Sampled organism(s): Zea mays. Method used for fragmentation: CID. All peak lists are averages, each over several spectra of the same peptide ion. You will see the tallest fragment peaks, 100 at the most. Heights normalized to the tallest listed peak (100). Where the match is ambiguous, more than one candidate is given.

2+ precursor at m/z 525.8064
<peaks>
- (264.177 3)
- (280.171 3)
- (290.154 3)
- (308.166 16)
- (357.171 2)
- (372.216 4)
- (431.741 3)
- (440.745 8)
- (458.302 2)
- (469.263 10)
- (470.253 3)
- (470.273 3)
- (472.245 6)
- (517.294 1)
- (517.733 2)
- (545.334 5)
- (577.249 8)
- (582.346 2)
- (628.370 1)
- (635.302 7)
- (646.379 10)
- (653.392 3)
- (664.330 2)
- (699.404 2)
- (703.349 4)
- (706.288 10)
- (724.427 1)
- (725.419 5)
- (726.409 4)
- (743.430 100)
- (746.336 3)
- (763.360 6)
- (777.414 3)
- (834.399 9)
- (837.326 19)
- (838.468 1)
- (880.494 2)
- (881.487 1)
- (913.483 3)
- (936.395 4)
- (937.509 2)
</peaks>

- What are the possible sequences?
  1) LGHPTSALVR	99%

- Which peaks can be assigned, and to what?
  y4 (458.302); y5 (545.334); y6 (646.379); y7 (743.430); y7(2+) (372.216); y8 (880.494); y8(2+) (440.745); y9 (937.509); y9(2+) (469.263); b3 (308.166); b7 (664.330); b8 (777.414); y6-18 (628.370); y7-18 (725.419); y7-17 (726.409); y8-18(2+) (431.741); b3-18 (290.154); a3 (280.171); precursor-17(2+) (517.294); internal PTSA (357.171); internal PTSAL (470.253); y8 isotope (881.487)